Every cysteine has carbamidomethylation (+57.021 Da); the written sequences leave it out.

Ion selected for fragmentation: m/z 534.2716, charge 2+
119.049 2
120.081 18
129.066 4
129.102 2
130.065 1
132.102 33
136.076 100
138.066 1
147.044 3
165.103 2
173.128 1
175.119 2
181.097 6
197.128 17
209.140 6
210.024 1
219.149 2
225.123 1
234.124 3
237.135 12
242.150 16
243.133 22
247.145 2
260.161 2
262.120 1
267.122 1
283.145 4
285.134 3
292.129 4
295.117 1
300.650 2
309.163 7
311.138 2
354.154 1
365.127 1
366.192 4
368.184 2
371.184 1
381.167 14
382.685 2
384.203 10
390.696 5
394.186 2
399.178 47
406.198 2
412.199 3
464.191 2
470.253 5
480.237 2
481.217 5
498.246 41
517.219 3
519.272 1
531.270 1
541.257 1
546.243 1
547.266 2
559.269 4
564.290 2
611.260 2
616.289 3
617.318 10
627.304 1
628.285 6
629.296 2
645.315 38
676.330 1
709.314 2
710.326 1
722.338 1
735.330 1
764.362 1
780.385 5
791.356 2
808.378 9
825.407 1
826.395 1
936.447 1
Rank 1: NFHVFYQL
P(correct): 0.99
Theoretical neutral mass: 1066.5236 Da | Share of listed intensity explained: 80% | Bonds covered: 6 of 7 | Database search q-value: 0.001 | Source protein: Unconventional myosin-Ib (MYO1B, O43795) | Specificity: one end was not made by the enzyme | Order not fixed by the main ion series: N1-F2
What each peak is: 120.081 imm(F); 132.102 y1; 136.076 imm(Y); 209.140 int HV-CO; 219.149 int VF-CO; 234.124 a2; 237.135 int HV; 242.150 y2-H2O; 243.133 y2-NH3; 247.145 int VF; 260.161 y2; 262.120 b2; 283.145 int FY-CO; 285.134 int FH; 292.129 int YQ; 311.138 int FY; 371.184 a3; 381.167 b3-H2O; 384.203 int FHV; 399.178 b3; 406.198 y3-NH3; 470.253 a4; 480.237 b4-H2O; 481.217 b4-NH3; 498.246 b4; 531.270 int FHVF; 547.266 int HVFY; 617.318 a5; 627.304 b5-H2O; 628.285 b5-NH3; 645.315 b5; 780.385 a6; 791.356 b6-NH3; 808.378 b6

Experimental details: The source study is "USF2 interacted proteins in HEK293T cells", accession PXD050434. Origin (species): Homo sapiens. Sample details: strain: HEK293T; material: cells; genotype: overexpression of GFP-USF2; treatment: GFP-Trap pull-down (bait GFP-USF2); extract: GFP-Trap eluate. Protease for the digest: trypsin. The spectra come from Orbitrap Exploris 240, and fragmentation was by HCD.